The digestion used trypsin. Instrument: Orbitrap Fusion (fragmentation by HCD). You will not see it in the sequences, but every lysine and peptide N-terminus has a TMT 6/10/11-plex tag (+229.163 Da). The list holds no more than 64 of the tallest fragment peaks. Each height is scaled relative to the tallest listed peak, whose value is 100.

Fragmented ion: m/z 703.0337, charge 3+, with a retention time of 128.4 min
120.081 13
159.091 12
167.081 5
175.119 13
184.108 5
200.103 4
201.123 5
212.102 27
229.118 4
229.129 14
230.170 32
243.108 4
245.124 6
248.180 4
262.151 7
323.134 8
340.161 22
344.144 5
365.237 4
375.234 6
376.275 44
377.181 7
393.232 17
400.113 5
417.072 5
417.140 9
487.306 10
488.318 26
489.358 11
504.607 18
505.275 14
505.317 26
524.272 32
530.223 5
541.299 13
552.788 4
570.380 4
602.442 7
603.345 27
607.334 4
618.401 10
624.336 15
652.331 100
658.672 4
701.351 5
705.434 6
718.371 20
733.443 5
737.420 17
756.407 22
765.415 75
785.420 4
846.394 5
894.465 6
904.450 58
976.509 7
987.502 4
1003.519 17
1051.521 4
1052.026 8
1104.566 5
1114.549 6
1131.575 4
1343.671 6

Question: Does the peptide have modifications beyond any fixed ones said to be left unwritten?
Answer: None.

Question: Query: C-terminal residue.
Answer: R, that is, arginine.

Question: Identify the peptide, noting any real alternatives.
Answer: YMQLPNQVWDDIISR
Probability: 99%

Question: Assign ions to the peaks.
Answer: 175.119 -> y1, 262.151 -> y2, 375.234 -> y3, 488.318 -> y4, 603.345 -> y5, 718.371 -> y6, 904.450 -> y7, 1003.519 -> y8, 1131.575 -> y9, 393.232 -> b1, 524.272 -> b2, 652.331 -> b3, 765.415 -> b4, 976.509 -> b6, 1104.566 -> b7, 245.124 -> y2-NH3, 701.351 -> y6-NH3, 1114.549 -> y9-NH3, 365.237 -> a1, 624.336 -> a3, 737.420 -> a4, 184.108 -> PN-CO internal, 201.123 -> IS internal, 212.102 -> PN internal, 229.118 -> DI internal, 243.108 -> NQ internal, 340.161 -> PNQ internal, 344.144 -> DDI internal, 417.140 -> WDD internal, 530.223 -> WDDI internal, 159.091 -> immonium W, 230.170 -> cleaved tag

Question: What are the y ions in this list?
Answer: y1, y2, y3, y4, y5, y6, y7, y8 and y9.

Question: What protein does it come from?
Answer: Exportin-1 (emb, Q9TVM2), residues 649 to 663.

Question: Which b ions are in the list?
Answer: b1, b2, b3, b4, b6 and b7.